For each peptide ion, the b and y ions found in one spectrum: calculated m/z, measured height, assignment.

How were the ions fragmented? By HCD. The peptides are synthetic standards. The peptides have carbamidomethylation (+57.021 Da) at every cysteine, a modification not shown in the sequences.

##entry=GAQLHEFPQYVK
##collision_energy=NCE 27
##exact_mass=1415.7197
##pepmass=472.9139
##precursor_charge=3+
#m/z rel_int assignment
129.066 60 b2
147.113 24 y1
246.181 16 y2
257.124 8 b3
317.682 44 y5++
318.659 2 b6++
391.216 2 y6++
409.245 26 y3
440.719 8 b8++
504.749 2 b9++
507.267 4 b5
524.267 84 y8++
537.303 14 y4
580.809 68 y9++
634.356 100 y5
644.838 68 y10++
680.356 8 y11++
781.424 26 y6
783.378 20 b7
880.431 4 b8
910.467 36 y7
1008.490 2 b9
1047.526 20 y8
//

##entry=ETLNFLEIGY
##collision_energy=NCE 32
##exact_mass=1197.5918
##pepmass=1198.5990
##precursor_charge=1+
#m/z rel_int assignment
231.098 22 b2
239.103 12 y2
344.182 24 b3
458.225 72 b4
605.293 100 b5
718.377 54 b6
847.420 52 b7
960.504 16 b8
//

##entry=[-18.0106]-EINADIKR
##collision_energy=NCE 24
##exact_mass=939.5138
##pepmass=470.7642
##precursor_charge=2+
#m/z rel_int assignment
175.119 36 y1
225.123 15 b2
266.166 2 y4++
301.685 19 y5++
303.214 38 y2
339.166 86 b3
358.706 100 y6++
410.203 33 b4
415.248 4 y7++
416.298 65 y3
525.230 43 b5
531.325 75 y4
602.362 35 y5
638.314 4 b6
716.405 16 y6
//

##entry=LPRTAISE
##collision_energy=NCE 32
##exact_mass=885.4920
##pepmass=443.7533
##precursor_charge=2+
#m/z rel_int assignment
148.060 88 y1
235.092 100 y2
270.169 5 b5++
367.245 6 b3
387.211 5 y7++
468.293 6 b4
539.330 95 b5
652.414 92 b6
676.362 4 y6
739.446 22 b7
773.415 46 y7
//

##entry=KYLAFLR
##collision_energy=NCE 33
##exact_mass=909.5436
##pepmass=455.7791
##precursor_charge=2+
#m/z rel_int assignment
175.119 21 y1
288.203 3 y2
292.166 4 b2
405.250 3 b3
435.271 10 y3
506.309 37 y4
619.393 100 y5
782.456 97 y6
//